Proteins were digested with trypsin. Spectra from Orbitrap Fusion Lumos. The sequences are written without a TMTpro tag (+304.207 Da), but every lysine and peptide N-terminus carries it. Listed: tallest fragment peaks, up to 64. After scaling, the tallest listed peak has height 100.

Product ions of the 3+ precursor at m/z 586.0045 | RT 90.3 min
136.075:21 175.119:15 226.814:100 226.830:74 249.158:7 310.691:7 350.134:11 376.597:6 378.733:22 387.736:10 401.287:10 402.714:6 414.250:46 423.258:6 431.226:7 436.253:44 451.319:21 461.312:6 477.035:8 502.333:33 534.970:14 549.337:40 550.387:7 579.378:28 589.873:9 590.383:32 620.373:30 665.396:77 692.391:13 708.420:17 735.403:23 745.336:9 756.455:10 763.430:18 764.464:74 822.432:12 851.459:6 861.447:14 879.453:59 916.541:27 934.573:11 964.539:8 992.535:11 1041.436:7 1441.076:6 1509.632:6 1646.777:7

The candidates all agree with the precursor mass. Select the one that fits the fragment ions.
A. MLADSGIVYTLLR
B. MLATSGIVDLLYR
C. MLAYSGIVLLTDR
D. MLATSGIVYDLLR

MLADSGIVYTLLR (A). Totals of matched b and y ions: 13 for A, 4 for B, 4 for C and 5 for D.

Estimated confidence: almost certain
Annotated peaks: 665.396 is y_5 | 764.464 is y_6 | 879.453 is b_6 | 436.253 is b_1 | 549.337 is b_2 | 502.333 is y_4 | 620.373 is b_3 | 735.403 is b_4 | 136.075 is Y immonium | 175.119 is y_1 | 861.447 is b_6-H2O | 822.432 is b_5 | 934.573 is y_8 | 992.535 is b_7 | 401.287 is y_3 | 964.539 is a_7 | 851.459 is a_6